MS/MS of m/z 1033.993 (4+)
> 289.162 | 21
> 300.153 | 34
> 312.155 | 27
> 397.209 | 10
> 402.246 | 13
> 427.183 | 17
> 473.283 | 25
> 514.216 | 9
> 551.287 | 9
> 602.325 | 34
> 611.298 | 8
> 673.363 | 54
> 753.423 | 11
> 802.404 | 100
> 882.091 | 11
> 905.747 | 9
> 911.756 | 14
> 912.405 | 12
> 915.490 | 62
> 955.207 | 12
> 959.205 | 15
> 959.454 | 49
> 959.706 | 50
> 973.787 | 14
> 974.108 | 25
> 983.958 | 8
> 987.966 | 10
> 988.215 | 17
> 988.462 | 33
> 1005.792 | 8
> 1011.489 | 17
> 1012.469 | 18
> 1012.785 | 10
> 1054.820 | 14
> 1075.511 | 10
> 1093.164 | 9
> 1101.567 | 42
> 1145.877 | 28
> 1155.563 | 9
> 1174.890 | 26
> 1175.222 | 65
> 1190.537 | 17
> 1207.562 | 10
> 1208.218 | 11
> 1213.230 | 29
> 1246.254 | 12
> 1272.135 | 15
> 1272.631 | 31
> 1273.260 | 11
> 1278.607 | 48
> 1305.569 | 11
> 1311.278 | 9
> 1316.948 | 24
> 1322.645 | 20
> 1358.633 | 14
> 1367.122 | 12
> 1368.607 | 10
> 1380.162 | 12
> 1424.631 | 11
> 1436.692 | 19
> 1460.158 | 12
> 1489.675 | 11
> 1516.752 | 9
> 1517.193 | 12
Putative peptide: AIDPVDSPDDHVIDTPHTADRNETYGSLWIEAEALGGR (0.99)
Mods: none | Formula: C178H270N50O64 | Calculated monoisotopic mass: 4131.9410 Da | Protein: TonB-dependent receptor (Pden_4382, A1BAA2) | Location: 252-289 | Organism: Paracoccus denitrificans | Precursor neutral mass: 4131.943 Da | Order not shown by the fragments: A1-I2, P8-V12, T15-S27, G36-R38
Peak assignments: 289.162 [y3], 300.153 [b3], 312.155 [int(DPV)], 397.209 [b4], 402.246 [y4], 427.183 [int(DPVD)], 473.283 [y5], 551.287 [y10++], 602.325 [y6], 611.298 [b6], 673.363 [y7], 802.404 [y8], 882.091 [y24+++], 915.490 [y9], 959.205 [y35++++], 959.454 [y35++++ isotope], 959.706 [y35++++ 2nd isotope], 987.966 [y36++++], 988.215 [y36++++ isotope], 988.462 [y36++++ 2nd isotope], 1101.567 [y10], 1145.877 [y31+++], 1174.890 [y32+++], 1175.222 [y32+++ isotope], 1213.230 [y33+++], 1246.254 [y34+++], 1278.607 [y35+++], 1316.948 [y36+++], 1322.645 [y24++], 1380.162 [y25++], 1436.692 [y26++], 1460.158 [b27++], 1489.675 [b14]

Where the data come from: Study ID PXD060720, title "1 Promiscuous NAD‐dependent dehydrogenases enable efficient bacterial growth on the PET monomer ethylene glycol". Species of origin: Paracoccus denitrificans SD1. Recorded for this sample: material: cells. The peptides come from proteins digested with trypsin. Note that the data were acquired on Orbitrap Exploris 480 with HCD fragmentation.